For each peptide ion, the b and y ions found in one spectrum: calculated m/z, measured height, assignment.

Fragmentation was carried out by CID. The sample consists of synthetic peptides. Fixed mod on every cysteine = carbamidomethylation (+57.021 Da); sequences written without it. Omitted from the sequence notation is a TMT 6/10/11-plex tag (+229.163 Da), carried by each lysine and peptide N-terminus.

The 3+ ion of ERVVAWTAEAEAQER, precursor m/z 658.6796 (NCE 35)
258.161 = 5 = b2 2+
304.162 = 4 = y2
307.695 = 3 = b3 2+
357.229 = 9 = b4 2+
359.213 = 4 = b1
392.748 = 8 = b5 2+
416.693 = 7 = y7 2+
432.220 = 8 = y3
485.787 = 37 = b6 2+
502.736 = 2 = y9 2+
503.257 = 54 = y4
515.314 = 10 = b2
536.311 = 54 = b7 2+
571.830 = 50 = b8 2+
595.775 = 2 = y10 2+
614.382 = 15 = b3
631.294 = 8 = y11 2+
632.300 = 36 = y5
636.351 = 73 = b9 2+
671.869 = 55 = b10 2+
680.828 = 2 = y12 2+
703.337 = 62 = y6
713.451 = 7 = b4
736.391 = 100 = b11 2+
771.909 = 39 = b12 2+
784.488 = 12 = b5
808.413 = 9 = y14 2+
832.380 = 43 = y7
835.939 = 29 = b13 2+
900.460 = 34 = b14 2+
903.417 = 50 = y8
970.567 = 10 = b6
1004.464 = 24 = y9
1071.615 = 5 = b7
1142.652 = 8 = b8
1190.544 = 6 = y10
1261.581 = 2 = y11
1271.695 = 2 = b9
1342.732 = 2 = b10
1459.718 = 1 = y13
1471.774 = 2 = b11

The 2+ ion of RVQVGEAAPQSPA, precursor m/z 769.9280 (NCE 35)
274.140 = 7 = y3
386.271 = 4 = b1
449.769 = 6 = b6 2+
485.340 = 7 = b2
499.251 = 31 = y5
520.806 = 15 = b8 2+
569.333 = 7 = b9 2+
570.288 = 9 = y6
613.398 = 7 = b3
633.362 = 39 = b10 2+
641.325 = 6 = y7
676.878 = 100 = b11 2+
712.467 = 9 = b4
725.404 = 8 = b12 2+
827.389 = 1 = y9
898.531 = 25 = b6
926.458 = 2 = y10
969.568 = 17 = b7
1040.605 = 99 = b8
1265.716 = 12 = b10
1352.748 = 18 = b11

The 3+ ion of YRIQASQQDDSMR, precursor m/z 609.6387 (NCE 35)
175.119 = 2 = y1
275.171 = 1 = b2 2+
376.156 = 1 = y6 2+
393.191 = 31 = y3
395.742 = 3 = b4 2+
431.261 = 3 = b5 2+
474.777 = 4 = b6 2+
508.218 = 22 = y4
538.806 = 5 = b7 2+
583.249 = 1 = y10 2+
602.835 = 6 = b8 2+
623.245 = 4 = y5
660.349 = 56 = b9 2+
662.419 = 3 = b3
717.841 = 100 = y12 2+
751.304 = 5 = y6
761.378 = 22 = b11 2+
790.477 = 2 = b4
826.899 = 11 = b12 2+
861.514 = 2 = b5
879.362 = 2 = y7
948.546 = 1 = b6
966.395 = 4 = y8
1037.432 = 2 = y9
1278.574 = 2 = y11

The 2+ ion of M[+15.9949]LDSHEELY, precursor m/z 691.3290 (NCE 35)
295.165 = 1 = y2
415.207 = 5 = b5 2+
479.729 = 12 = b6 2+
544.250 = 100 = b7 2+
600.792 = 81 = b8 2+
605.317 = 12 = b3
777.341 = 6 = y6
829.408 = 6 = b5
958.450 = 4 = b6